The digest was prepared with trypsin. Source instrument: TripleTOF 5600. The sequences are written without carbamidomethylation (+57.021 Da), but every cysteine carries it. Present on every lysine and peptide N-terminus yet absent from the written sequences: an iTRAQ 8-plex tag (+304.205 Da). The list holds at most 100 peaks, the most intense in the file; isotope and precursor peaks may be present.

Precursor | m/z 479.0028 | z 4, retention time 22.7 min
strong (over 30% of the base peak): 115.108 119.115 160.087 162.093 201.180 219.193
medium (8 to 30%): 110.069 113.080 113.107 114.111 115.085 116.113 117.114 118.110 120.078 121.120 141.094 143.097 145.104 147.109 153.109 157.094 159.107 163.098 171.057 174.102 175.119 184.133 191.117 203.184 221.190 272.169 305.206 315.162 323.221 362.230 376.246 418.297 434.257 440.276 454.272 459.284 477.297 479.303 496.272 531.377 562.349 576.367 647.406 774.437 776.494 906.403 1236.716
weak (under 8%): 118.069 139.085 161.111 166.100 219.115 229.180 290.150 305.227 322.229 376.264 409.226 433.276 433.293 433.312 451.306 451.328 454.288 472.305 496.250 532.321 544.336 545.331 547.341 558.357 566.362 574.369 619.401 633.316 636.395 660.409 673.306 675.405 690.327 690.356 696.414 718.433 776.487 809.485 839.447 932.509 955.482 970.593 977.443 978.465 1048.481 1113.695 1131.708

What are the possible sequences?
ATVAAFAASEGHSHPR [firm]

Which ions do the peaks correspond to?
* 119.115 = reporter
* 115.108 = reporter
* 117.114 = reporter
* 113.107 = reporter
* 121.120 = reporter
* 118.110 = reporter
* 114.111 = reporter
* 175.119 = y1
* 116.113 = reporter
* 376.246 = b1
* 459.284 = b2-H2O
* 110.069 = H immonium
* 477.297 = b2
* 576.367 = b3
* 272.169 = y2
* 906.403 = y8
* 647.406 = b4
* 496.272 = y4
* 633.316 = y5
* 409.226 = y3
* 290.150 = internal-AAF
* 1048.481 = y10
* 718.433 = b5
* 558.357 = b3-H2O
* 977.443 = y9
* 690.356 = y6
* 673.306 = y6-NH3

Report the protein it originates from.
Protein lin-7 homolog A (Lin7a, Q8JZS0), residues 92 to 107 (shared; other genes: 1).